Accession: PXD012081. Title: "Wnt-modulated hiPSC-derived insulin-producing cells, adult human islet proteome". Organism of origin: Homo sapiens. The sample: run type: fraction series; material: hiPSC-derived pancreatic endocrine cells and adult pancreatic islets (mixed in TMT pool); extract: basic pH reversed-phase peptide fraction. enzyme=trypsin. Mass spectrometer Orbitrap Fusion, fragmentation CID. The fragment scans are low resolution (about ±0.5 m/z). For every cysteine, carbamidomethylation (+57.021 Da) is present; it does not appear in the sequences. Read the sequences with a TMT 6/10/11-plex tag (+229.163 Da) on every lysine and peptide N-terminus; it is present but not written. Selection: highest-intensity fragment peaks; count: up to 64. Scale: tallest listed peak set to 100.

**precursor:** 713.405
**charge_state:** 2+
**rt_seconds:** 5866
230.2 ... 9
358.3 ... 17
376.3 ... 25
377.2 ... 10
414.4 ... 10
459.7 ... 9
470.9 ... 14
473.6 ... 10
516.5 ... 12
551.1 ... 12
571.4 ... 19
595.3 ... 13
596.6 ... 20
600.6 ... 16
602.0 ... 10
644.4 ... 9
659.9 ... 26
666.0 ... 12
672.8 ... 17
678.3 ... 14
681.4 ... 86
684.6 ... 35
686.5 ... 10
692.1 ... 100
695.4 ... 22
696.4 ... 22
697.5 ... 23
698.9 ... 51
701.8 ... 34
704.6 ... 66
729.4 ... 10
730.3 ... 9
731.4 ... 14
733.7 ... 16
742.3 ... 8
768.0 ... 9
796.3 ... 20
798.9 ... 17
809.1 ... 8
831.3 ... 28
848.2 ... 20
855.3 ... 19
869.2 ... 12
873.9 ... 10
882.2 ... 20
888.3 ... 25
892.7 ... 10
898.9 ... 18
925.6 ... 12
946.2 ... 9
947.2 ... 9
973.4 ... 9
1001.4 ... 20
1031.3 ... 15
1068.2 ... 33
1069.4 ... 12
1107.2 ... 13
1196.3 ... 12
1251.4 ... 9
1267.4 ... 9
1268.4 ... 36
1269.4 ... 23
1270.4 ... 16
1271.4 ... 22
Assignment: QGGVLFGLYSR (0.99)
PTMs: only the fixed ones
Elemental formula: C63[13C]4H105N16[15N]O17
Bond coverage: 7 of 10
Precursor neutral mass: 1424.795 Da
Residues whose order the peaks leave open: G2-V4, Y9-S10
Ions assigned:
  704.6 precursor-H2O++
  1068.2 y10
  831.3 b6
  888.3 b7
  1001.4 b8
  571.4 b4
  855.3 y7
  595.3 y5
  1069.4 y10 iso1
  1251.4 b10
  742.3 y6